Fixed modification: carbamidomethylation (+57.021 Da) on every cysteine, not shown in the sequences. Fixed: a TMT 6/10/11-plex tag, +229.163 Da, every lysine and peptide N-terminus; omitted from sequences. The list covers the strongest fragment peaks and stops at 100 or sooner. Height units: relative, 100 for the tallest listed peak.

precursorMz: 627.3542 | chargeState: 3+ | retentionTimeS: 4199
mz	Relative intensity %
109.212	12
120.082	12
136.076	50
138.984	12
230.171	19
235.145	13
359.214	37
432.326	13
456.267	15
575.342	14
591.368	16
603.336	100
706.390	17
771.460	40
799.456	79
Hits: {"EPFPVIYVDSQK": 0.99}
Theoretical neutral mass: 1879.0497 Da
Precursor error: -4.7 ppm
Intensity explained: 89%
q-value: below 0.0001
From protein: Asparagine--tRNA ligase, cytoplasmic (nars1, A0A8N7TDX3)
Organism: Danio rerio
Measured neutral mass: 1879.041 Da
Order taken from the database: P4-V5, I6-V8, S10-K12
Matched peaks: [(120.082, "immonium F"), (136.076, "immonium Y"), (230.171, "cleaved tag"), (359.214, "b1+"), (456.267, "b2+"), (575.342, "a3+"), (591.368, "y3+"), (603.336, "b3+"), (706.390, "y4+"), (771.460, "a5+"), (799.456, "b5+")]

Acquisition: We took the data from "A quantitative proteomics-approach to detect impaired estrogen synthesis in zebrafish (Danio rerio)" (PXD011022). Species sampled: Danio rerio. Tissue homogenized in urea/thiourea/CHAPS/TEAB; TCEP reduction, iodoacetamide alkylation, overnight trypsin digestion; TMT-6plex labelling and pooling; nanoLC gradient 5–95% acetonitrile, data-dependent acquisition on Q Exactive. Experimental condition: material: testis; time: 21 days exposure. The protein sample was treated with trypsin for digestion. For these measurements the instrument was Q Exactive.